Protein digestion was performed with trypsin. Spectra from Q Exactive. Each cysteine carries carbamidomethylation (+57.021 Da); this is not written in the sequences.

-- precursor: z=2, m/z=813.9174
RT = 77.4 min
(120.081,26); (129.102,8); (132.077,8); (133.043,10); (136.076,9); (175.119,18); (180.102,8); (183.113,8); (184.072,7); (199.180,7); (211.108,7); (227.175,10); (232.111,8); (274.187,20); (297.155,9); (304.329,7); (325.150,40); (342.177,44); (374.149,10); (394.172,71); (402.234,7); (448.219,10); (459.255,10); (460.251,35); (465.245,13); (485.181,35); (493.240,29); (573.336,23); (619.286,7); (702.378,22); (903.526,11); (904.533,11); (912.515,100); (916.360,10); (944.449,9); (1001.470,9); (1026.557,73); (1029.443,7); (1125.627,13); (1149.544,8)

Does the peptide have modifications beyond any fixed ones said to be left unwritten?
No reportable modification.

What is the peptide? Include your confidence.
  QVNCVNPIEIGEVR | very high, 99%

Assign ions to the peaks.
- 133.043: Imm-C(cam)
- 175.119: y(1)
- 211.108: b(2)-NH3
- 274.187: y(2)
- 325.150: b(3)-NH3
- 342.177: b(3)
- 374.149: int(VNC)
- 460.251: y(4)
- 485.181: b(4)-NH3
- 573.336: y(5)
- 702.378: y(6)
- 912.515: y(8)
- 1026.557: y(9)
- 1125.627: y(10)

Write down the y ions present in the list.
y1, y2, y4, y5, y6, y8, y9 and y10.

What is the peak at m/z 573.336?
The peak at m/z 573.336 is the ion y(5), which here means the last 5 residues (IGEVR), charge 1+.

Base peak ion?
Peak at m/z 912.515, assigned y(8): the last 8 residues (PIEIGEVR), charge 1+.